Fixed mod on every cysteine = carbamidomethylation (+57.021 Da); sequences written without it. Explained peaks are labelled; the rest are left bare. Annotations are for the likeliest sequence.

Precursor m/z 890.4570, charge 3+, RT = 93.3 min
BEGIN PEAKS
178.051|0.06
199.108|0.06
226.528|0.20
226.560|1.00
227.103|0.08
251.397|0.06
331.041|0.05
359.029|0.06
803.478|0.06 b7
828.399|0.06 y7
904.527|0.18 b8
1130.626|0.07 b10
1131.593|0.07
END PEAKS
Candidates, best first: {"RLYIGSITPEINEQNLADFFNSK": "60%"}

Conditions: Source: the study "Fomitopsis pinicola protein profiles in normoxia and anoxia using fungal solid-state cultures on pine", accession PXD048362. Sample: Fomitopsis pinicola. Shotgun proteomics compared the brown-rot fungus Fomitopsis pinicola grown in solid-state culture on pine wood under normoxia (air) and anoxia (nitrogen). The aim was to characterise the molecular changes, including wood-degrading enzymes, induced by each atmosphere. Digestion protease: trypsin. These spectra were measured on Orbitrap Exploris 480.